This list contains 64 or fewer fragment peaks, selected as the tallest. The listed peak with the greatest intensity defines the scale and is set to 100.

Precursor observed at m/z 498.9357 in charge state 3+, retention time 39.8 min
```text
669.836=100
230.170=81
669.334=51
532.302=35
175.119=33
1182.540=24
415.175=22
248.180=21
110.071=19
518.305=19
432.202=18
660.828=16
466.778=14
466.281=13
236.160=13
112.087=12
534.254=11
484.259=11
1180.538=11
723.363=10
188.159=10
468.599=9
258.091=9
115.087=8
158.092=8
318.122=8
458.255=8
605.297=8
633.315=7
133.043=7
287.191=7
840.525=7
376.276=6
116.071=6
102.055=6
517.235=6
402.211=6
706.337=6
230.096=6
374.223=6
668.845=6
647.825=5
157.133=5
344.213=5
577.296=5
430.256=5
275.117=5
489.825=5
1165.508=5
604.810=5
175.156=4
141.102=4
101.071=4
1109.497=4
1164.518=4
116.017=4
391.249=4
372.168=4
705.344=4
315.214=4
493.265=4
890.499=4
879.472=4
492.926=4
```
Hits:
  (tmt)-GSC(cam)ATK(tmt)PC(cam)R, probability 0.99
Modifications: a TMT 6/10/11-plex tag on the N-terminus, carbamidomethylation on C3, a TMT 6/10/11-plex tag on K6 and carbamidomethylation on C8; Monoisotopic mass: 1493.7848 Da; Precursor mass error: +0.3 ppm; Explained intensity: 35%; Backbone bonds with an ion: 7 of 8; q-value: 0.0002; Peptide ends: one end was not made by the enzyme; Order taken from the database: P7-C8
Interpreted peaks: imm. R-NH3 = 112.087 | imm. C(cam) = 133.043 | y1-NH3 = 158.092 | y1 = 175.119 | whole tag = 230.170 | b1 = 287.191 | y2-NH3 = 318.122 | b2 = 374.223 | y3-NH3 = 415.175 | y3 = 432.202 | p-NH3³⁺ = 493.265 | b6²⁺ = 532.302 | b3 = 534.254 | a4 = 577.296 | y8²⁺ = 604.810 | b4 = 605.297 | b5 = 706.337 | y5 = 890.499

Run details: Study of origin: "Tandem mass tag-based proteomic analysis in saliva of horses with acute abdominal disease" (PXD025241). The sample material stems from Equus caballus. The study asks how the salivary proteome of horses changes with acute abdominal disease, to find possible biomarkers. Saliva from diseased horses and healthy horses was labelled with TMT 6-plex and run in multiplexed sets, each containing a pooled internal standard. Saliva collected by Salivette; acetone precipitation, DTT reduction, iodoacetamide alkylation, trypsin digestion, TMT 6-plex labelling with pooled internal standard; nano-LC (UltiMate 3000 RSLCnano) with Q Exactive Plus MS/MS. Protein cleavage by trypsin. Acquisition was done on Q Exactive Plus.